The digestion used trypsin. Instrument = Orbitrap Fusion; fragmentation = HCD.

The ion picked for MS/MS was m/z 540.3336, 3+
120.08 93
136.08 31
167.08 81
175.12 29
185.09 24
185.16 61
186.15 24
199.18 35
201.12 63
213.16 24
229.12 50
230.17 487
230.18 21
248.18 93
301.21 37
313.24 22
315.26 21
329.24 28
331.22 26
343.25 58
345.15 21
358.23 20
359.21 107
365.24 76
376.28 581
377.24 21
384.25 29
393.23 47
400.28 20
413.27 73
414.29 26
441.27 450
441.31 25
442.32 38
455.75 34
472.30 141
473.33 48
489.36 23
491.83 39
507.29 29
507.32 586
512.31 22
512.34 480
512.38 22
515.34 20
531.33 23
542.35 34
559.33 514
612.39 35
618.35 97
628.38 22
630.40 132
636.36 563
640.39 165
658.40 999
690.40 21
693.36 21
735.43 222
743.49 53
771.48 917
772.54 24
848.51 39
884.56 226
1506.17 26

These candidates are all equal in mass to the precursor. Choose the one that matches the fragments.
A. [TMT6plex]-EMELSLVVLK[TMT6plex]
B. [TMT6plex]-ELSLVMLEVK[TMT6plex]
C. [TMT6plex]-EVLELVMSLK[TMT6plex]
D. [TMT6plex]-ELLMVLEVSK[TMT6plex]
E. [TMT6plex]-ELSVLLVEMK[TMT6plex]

The answer is E. Matched b and y ion counts: 3 for A, 6 for B, 3 for C, 3 for D and 11 for E.

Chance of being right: 0.99
Peak assignments: 376.28 y1, 507.32 y2, 636.36 y3, 735.43 y4, 848.51 y5, 359.21 b1, 472.30 b2, 559.33 b3, 658.40 b4, 771.48 b5, 884.56 b6, 618.35 y3-H2O, 640.39 b4-H2O, 331.22 a1, 531.33 a3, 630.40 a4, 743.49 a5, 185.16 internal-VL-CO, 201.12 internal-LS, 213.16 internal-VL, 229.12 internal-VE, 230.17 tag ion